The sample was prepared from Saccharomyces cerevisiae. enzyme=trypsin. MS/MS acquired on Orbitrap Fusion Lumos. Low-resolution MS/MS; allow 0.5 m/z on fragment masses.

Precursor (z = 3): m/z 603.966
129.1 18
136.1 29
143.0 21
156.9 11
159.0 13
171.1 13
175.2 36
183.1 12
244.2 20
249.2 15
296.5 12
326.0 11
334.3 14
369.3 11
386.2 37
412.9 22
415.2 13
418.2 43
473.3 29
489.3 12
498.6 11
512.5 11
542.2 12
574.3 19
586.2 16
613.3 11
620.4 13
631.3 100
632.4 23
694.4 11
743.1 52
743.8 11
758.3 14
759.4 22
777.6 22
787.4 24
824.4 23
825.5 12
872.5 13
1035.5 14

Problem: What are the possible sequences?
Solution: ASS[Phospho]PSRPLFGVGTSPNR
Assignment confidence: 0.98

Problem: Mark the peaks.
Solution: b2 (159.0); y1 (175.2); b3 (326.0); y3-NH3 (369.3); y3 (386.2); y4 (473.3); b9(2+) (512.5); y5 (574.3); y6-H2O (613.3); b13-H3PO4(2+) (620.4); y6 (631.3); y6+i (632.4); y13(2+) (694.4); y14(2+) (743.1); y15-H3PO4(2+) (777.6); y8 (787.4)